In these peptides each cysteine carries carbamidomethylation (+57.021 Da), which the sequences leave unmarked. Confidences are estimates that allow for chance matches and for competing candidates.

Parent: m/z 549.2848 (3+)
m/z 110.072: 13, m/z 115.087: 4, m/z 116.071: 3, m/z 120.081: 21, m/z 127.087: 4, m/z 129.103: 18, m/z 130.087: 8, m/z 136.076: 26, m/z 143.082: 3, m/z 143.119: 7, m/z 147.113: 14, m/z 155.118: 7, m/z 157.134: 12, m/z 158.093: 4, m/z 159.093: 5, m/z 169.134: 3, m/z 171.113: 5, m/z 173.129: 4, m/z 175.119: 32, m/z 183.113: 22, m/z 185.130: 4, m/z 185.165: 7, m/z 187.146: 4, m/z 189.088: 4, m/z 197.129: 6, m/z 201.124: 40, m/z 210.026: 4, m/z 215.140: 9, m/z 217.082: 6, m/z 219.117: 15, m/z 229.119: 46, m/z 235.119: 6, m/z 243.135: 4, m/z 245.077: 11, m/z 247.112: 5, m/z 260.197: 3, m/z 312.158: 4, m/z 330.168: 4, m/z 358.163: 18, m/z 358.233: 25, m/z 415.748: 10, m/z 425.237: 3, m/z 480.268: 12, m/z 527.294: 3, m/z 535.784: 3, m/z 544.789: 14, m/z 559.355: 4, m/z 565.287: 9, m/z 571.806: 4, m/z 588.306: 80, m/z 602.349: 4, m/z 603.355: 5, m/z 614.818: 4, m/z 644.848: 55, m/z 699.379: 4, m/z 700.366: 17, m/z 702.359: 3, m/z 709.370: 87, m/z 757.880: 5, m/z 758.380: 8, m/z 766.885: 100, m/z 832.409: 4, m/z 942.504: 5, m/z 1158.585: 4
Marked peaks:
175.119: y1 +R
559.355: y5
358.233: y6^2 +R
415.748: y7^2 +D
480.268: y8^2 +E
544.789: y9^2 +E
588.306: y10^2 +S
644.848: y11^2 +L
709.370: y12^2 +E
766.885: y13^2 +D
229.119: b2 +LD
358.163: b3 +E
158.093: y1-NH3
942.504: y8-NH3
535.784: y9-H2O^2
1158.585: y10-NH3
700.366: y12-H2O^2
757.880: y13-H2O^2
201.124: a2
330.168: a3
143.119: internal-VA-CO
171.113: internal-VA
187.146: internal-LT-CO
189.088: internal-SE-CO
197.129: internal-LT-H2O
215.140: internal-LT
217.082: internal-SE
243.135: internal-EL
245.077: internal-DE
758.380: y13-H2O^2 iso1
Candidates, best first:
#1 LDELSEEDRLTVAR - almost certain
Error: +0.4 ppm | Share of listed intensity explained: 71% | Bonds covered: 10 of 13 | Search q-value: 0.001 | Source protein: ATP synthase subunit beta, chloroplastic (atpB, P19366) | Residues: 410-423 | Organism: Arabidopsis thaliana | Measured neutral mass: 1644.833 Da | Residues whose order the peaks leave open: L10-A13

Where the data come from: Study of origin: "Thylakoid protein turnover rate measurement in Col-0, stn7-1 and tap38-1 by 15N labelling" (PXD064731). Source species: Arabidopsis thaliana. Recorded for this sample: strain: Col-0; genotype: wild type; treatment: 15N metabolic labelling. Protein cleavage by trypsin. Measured on Orbitrap Exploris 240 (HCD).